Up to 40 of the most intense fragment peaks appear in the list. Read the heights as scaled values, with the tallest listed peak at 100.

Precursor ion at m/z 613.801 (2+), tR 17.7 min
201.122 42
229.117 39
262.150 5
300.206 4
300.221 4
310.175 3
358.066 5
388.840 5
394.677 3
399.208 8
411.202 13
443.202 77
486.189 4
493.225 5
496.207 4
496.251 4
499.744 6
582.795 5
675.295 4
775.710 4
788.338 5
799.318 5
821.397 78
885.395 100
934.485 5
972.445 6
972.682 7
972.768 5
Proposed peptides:
- DLLPNQM(ox)HSR - 99%
Theoretical neutral mass: 1225.5874 Da
Explained intensity: 84%
Cleavages seen: 5 of 9
Protein match: histidine--tRNA ligase (SS50377_13094, V6LQI7)
Residues: 349-358
Organism: Spironucleus salmonicida
Order not fixed by the main ion series: D1-L2, N5-M7, S9-R10
Fragment matches: 201.122 = a2, 229.117 = b2, 262.150 = y2, 394.677 = y6++, 399.208 = y3, 411.202 = y7-CH4SO++, 443.202 = y7++, 499.744 = y8++, 788.338 = y6, 821.397 = y7-CH4SO, 885.395 = y7, 934.485 = y8-CH4SO

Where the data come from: In terms of species, the sample is from Spironucleus salmonicida. Native anti-HA co-immunoprecipitation from wild-type and HA-CHC transgenic S. salmonicida trophozoites without cross-linking; SDS-PAGE, Instant blue staining, in-gel trypsin digestion; label-free LC-MS/MS on Orbitrap Fusion Lumos; Scaffold spectral-count filtering. Sample conditions: extract: native anti-HA co-immunoprecipitation eluate. Enzyme used for proteolysis: trypsin. Analysis was carried out on Orbitrap Fusion Lumos.